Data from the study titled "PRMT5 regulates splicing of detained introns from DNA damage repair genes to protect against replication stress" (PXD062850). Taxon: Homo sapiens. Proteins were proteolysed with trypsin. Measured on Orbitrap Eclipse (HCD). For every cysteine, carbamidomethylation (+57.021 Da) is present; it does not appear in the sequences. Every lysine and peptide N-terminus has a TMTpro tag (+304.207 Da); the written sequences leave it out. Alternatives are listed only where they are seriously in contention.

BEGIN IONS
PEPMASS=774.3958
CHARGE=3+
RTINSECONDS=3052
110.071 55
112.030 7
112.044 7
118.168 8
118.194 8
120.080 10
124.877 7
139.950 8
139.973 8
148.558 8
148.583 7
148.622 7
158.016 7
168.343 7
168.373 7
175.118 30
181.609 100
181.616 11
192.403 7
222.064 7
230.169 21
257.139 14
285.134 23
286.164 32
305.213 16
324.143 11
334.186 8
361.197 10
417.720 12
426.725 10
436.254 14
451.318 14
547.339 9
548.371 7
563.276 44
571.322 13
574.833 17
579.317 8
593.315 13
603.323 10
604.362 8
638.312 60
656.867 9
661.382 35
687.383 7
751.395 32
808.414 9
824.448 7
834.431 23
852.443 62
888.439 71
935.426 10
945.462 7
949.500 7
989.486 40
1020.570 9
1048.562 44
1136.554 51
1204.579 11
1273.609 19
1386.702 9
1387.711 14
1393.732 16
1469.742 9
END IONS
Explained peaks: y1 at 175.118, y5 at 563.276, y8 at 888.439, y9 at 989.486, y10 at 1136.554, y11 at 1273.609, y13 at 1469.742, b1 at 436.254, b3 at 638.312, b4 at 751.395, b5 at 852.443, b6 at 949.500, b7 at 1048.562, b8(2+) at 593.315, b5-H2O at 834.431, a5 at 824.448, a7 at 1020.570, int(HF-CO) at 257.139, int(HF) at 285.134, int(PVH) at 334.186, imm H at 110.071, imm F at 120.080, tag ion at 305.213
Proposed sequence: MSDLTPVHFTPLDSSVDR (confidence 0.99)
Modifications: only the fixed ones | Precursor error: -1.6 ppm | Measured neutral mass: 2320.166 Da